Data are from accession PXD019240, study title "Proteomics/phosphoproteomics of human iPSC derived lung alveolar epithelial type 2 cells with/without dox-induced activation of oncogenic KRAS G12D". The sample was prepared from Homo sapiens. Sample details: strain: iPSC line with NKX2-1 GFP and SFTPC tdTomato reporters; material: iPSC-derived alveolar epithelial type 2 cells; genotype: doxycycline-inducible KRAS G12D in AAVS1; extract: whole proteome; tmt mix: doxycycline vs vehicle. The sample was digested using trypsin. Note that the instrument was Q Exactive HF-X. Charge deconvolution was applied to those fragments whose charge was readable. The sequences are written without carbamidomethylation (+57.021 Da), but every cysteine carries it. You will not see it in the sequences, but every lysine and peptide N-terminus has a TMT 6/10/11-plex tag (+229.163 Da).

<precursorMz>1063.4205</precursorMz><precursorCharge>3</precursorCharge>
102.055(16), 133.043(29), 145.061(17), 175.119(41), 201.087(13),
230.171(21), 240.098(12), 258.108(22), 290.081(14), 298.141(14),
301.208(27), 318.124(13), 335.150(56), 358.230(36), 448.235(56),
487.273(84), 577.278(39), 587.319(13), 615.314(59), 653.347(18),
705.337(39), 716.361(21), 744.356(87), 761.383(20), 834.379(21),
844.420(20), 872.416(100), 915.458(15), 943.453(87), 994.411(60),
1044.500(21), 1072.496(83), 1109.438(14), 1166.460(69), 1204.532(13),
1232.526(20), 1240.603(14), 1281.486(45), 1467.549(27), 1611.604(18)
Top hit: AGPCEQAECGSGGSGSGEDGDCEQELCR [99%]
Formula: C117[13C]4H191N38[15N]O54S4
Share of listed intensity explained: 89%
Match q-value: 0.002
Protein: Agrin (AGRN, O00468)
Location: 661-688
Organism: Homo sapiens
Interpreted peaks:
102.055  Imm-E
133.043  Imm-C(cam)
145.061  internal-GS
175.119  y1
201.087  internal-AE
230.171  whole tag
240.098  internal-EQ-H2O
258.108  internal-EQ
290.081  internal-CE
301.208  b1
318.124  y2-NH3
335.150  y2
358.230  b2
448.235  y3
577.278  y4
587.319  a4
615.314  b4
705.337  y5
716.361  a5
744.356  b5
834.379  y6
844.420  a6
872.416  b6
915.458  a7
943.453  b7
994.411  y7
1044.500  a8
1072.496  b8
1109.438  y8
1166.460  y9
1204.532  a9
1232.526  b9
1281.486  y10
1467.549  y12
1611.604  y14